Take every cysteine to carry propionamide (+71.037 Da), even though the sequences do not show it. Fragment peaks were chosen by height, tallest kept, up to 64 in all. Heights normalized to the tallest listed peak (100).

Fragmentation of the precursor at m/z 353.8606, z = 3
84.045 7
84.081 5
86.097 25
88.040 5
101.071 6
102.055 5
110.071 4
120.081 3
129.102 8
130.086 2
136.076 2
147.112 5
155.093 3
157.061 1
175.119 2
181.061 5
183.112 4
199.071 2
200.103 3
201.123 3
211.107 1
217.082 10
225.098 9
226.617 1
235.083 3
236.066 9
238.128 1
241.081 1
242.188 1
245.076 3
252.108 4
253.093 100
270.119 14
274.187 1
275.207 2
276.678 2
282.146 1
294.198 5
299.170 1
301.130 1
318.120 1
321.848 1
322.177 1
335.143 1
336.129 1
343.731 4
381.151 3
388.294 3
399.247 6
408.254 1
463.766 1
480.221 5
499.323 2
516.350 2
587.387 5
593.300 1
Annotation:
y(1)	147.112
y(2)	275.207
y(3)	388.294
y(4)	516.350
y(5)	587.387
y(5)++	294.198
y(6)++	343.731
y(7)++	408.254
b(2)	245.076
y(1)-H2O	129.102
y(1)-NH3	130.086
y(4)-NH3	499.323
y(7)-H2O++	399.247
y(8)-H2O++	463.766
a(1)	88.040
a(2)	217.082
int. VAQ	299.170
E-H2O immonium	84.045
K-NH3 immonium	84.081
L/I immonium	86.097
Q immonium	101.071
E immonium	102.055
Likeliest peptide: DEEVAQLKK
Assignment confidence: 0.99
Chemical formula: C45H78N12O17
Calculated monoisotopic mass: 1058.5608 Da
Error: -0.8 ppm
Bonds covered: 7 of 8
Residues whose order the peaks leave open: D1-E2

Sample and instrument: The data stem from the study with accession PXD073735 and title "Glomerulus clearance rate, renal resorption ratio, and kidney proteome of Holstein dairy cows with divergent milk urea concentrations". Source organism: Bos taurus. Recorded for this sample: strain: German Holstein; material: kidney cortex and medulla; medium: total mixed ration, 15% crude protein. Protein cleavage by trypsin. The measurements were made on Q Exactive HF.